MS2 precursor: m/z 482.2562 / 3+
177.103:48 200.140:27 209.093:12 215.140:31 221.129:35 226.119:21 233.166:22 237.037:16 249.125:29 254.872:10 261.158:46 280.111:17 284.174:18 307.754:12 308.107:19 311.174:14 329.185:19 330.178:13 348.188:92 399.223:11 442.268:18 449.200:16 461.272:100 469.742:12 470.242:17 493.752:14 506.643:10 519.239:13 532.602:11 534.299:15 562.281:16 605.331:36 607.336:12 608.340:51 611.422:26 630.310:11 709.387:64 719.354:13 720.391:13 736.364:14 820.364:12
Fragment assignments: 261.158 = y2; 348.188 = y3; 461.272 = y4; 608.340 = y5; 709.387 = y6; 200.140 = b2; 329.185 = b3; 442.268 = b4; 605.331 = b5; 736.364 = b6; 330.178 = y3-H2O; 311.174 = b3-H2O; 719.354 = b6-NH3; 221.129 = int(TF-CO); 249.125 = int(TF)
Proposed peptide: AKEIYMTFLSNK [confident]
Formula: C66H105N15O19S | Theoretical neutral mass: 1443.7432 Da | Backbone bonds with an ion: 9 of 11 | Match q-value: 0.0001 | Protein match: Regulator of G-protein signaling 10 (Rgs10, Q9CQE5) | Position in protein: 90-101 | Organism: Mus musculus | Measured neutral mass: 1443.747 Da | Residues whose order the peaks leave open: A1-K2, N11-K12

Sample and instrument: The sample analysed here came from Mus musculus. Peptides were produced with trypsin as the protease. Instrument = Orbitrap Exploris 480; fragmentation = HCD.